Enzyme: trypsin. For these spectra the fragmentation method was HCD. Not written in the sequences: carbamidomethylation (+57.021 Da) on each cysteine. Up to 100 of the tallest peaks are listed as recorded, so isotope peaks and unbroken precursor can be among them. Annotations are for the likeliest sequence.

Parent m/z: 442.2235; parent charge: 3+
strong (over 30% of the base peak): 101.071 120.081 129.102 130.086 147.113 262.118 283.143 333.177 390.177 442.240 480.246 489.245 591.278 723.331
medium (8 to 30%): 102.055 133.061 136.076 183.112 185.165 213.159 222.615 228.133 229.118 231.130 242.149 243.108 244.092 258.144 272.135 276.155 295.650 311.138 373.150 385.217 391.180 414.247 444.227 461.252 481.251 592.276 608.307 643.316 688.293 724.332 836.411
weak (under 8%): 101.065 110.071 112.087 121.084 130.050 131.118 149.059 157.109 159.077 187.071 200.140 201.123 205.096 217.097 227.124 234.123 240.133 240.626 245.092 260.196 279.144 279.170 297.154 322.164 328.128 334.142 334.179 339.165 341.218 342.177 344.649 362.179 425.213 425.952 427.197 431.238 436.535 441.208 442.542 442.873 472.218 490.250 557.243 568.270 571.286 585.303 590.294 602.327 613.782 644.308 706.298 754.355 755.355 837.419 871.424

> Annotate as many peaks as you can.
imm F at 120.081, b3 at 390.177, y3 at 333.177, y4 at 480.246, y6 at 723.331, y1 at 147.113, imm Q at 101.071, b4 at 489.245, y5-NH3 at 591.278, y1-H2O at 129.102, y1-NH3 at 130.086, b2 at 262.118, int. DQ at 244.092, imm E at 102.055, int. VL-CO at 185.165, int. LD at 229.118, b3 isotope at 391.180, y5 at 608.307, y6 isotope at 724.332, y4 isotope at 481.251, a4 at 461.252, int. VL at 213.159, y5-H2O^2+ at 295.650, int. QV at 228.133, int. NQ at 243.108, b3-NH3 at 373.150, y7 at 836.411, y2 at 276.155, y5-NH3 isotope at 592.276, y2-H2O at 258.144, b4-NH3 at 472.218, y5-H2O at 590.294, int. NQV at 342.177, int. LD-CO at 201.123, imm F isotope at 121.084, b2-NH3 at 245.092, y3 isotope at 334.179, int. GE at 187.071, y6-NH3 at 706.298, int. QV-CO at 200.140, int. FGE at 334.142, b5 at 602.327, b4 isotope at 490.250, int. QVL at 341.218, int. FG at 205.096, a3 at 362.179, b5-NH3 at 585.303, int. GE-CO at 159.077, y4^2+ at 240.626, y7 isotope at 837.419, a2 at 234.123

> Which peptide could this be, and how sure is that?
FNQVLDQFGEK - confident

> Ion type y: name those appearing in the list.
y1, y2, y3, y4, y5, y6 and y7.

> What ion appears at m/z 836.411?
m/z 836.411 is due to y7, that is, the last 7 residues (LDQFGEK), charge 1+.